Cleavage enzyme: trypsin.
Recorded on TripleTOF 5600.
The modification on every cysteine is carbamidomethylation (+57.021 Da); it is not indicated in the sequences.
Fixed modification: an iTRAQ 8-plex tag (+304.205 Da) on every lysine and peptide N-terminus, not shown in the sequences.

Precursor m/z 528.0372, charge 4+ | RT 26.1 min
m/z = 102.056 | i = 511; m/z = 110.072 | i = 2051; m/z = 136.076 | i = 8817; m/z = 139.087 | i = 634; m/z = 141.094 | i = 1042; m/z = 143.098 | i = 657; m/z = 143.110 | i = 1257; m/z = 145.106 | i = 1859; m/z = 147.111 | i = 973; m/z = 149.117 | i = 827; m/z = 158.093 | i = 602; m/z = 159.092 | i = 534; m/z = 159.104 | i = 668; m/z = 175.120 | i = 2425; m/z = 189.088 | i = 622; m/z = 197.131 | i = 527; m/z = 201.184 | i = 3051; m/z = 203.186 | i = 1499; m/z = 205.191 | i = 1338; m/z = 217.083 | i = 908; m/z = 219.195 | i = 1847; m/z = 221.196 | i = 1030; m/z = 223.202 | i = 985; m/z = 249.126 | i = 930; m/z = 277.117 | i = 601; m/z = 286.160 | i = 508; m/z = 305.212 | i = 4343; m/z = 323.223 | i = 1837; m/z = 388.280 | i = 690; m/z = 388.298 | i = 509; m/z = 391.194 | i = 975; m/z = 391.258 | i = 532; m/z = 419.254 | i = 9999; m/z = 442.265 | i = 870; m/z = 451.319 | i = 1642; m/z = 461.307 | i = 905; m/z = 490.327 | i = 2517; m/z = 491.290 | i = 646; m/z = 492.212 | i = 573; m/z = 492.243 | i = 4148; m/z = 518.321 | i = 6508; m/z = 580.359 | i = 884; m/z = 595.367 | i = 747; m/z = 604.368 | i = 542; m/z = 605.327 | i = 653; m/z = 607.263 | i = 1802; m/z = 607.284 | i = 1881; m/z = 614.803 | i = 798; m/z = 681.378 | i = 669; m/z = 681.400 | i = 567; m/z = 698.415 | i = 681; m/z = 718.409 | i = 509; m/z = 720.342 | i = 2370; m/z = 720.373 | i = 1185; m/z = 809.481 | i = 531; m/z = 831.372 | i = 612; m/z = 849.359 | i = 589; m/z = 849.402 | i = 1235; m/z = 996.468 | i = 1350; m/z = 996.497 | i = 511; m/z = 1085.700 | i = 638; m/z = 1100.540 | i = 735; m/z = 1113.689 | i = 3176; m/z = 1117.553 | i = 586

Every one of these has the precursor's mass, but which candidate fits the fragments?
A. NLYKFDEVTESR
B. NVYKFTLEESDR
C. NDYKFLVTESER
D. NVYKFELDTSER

Answer: D, NVYKFELDTSER.

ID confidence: 0.99
Interpreted peaks:
mz,ion
419.254,b1
136.076,Imm-Y
518.321,b2
305.212,intact tag
492.243,y4
1113.689,b4
490.327,a2
175.120,y1
720.342,y6
607.263,y5
996.468,y8
849.402,y7
391.194,y3
217.083,internal DT
681.378,b3
1085.700,a4
189.088,internal TS
831.372,y7-H2O
158.093,y1-NH3
277.117,internal FE
391.258,a1
102.056,Imm-E